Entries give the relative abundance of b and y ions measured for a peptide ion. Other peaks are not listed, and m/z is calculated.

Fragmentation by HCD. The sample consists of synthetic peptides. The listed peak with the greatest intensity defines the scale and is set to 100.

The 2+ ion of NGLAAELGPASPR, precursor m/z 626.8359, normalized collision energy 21
172.072 13 (b2);
175.119 1 (y1);
272.172 24 (y2);
285.156 69 (b3);
356.193 34 (b4);
359.204 11 (y3);
427.230 14 (b5);
484.762 3 (y10 2+);
527.294 52 (y5);
541.304 5 (y11 2+);
556.273 19 (b6);
569.814 3 (y12 2+);
584.315 100 (y6);
669.357 28 (b7);
697.399 42 (y7);
726.378 15 (b8);
826.442 38 (y8);
894.468 5 (b10);
897.479 51 (y9);
968.516 72 (y10);
981.500 10 (b11);
1081.600 1 (y11)

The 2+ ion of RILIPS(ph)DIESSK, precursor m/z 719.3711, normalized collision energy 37
147.113 78 (y1);
234.145 46 (y2);
321.177 61 (y3);
383.277 21 (b3);
450.219 16 (y4);
496.361 100 (b4);
563.304 23 (y5)

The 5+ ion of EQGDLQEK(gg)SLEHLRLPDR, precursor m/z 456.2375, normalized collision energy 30
175.119 27 (y1);
258.108 6 (b2);
302.847 9 (y7 3+);
328.696 4 (y5 2+);
345.861 2 (y8 3+);
383.556 3 (y9 3+);
385.238 18 (y6 2+);
387.199 6 (y3);
412.567 11 (y10 3+);
430.157 4 (b4);
453.767 41 (y7 2+);
493.279 14 (y11 3+);
500.283 2 (y4);
518.288 49 (y8 2+);
536.294 11 (y12 3+);
543.241 4 (b5);
574.830 32 (y9 2+);
578.980 8 (y13 3+);
616.674 9 (y14 3+);
618.346 100 (y10 2+);
671.299 2 (b6);
739.415 11 (y11 2+);
803.937 8 (y12 2+);
867.966 2 (y13 2+)

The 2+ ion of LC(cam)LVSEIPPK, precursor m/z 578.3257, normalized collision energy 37
147.113 5 (y1);
244.166 18 (y2);
274.122 31 (b2);
341.218 100 (y3);
387.206 8 (b3);
454.302 6 (y4);
670.377 10 (y6);
702.349 1 (b6);
769.445 12 (y7);
882.529 11 (y8);
1042.560 3 (y9)